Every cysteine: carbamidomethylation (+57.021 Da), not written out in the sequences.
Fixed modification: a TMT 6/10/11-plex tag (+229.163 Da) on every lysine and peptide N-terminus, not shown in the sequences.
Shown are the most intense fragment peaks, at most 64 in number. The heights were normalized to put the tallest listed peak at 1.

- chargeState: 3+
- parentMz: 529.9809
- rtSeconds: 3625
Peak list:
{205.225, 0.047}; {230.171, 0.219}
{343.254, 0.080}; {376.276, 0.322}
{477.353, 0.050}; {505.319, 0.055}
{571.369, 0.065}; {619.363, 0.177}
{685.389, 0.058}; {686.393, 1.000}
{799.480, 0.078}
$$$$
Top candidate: LLDDIAVNEK
ID confidence: 99%
Mods: only the fixed ones; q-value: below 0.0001; Protein: Metalloendopeptidase (c6ast3, A0AB32TRG5); Location: 48-57; Species: Danio rerio; Neutral mass: 1586.921 Da; Residues the ladder does not order: L2-D3, A6-V7
Peak assignments: 230.171 is intact tag; 343.254 is b1; 376.276 is y1; 505.319 is y2; 571.369 is b3; 619.363 is y3; 686.393 is b4; 799.480 is b5

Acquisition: Sample: Danio rerio. Recorded for this sample: material: testis; time: 21 days exposure. Proteins were digested with trypsin. Acquired on Q Exactive.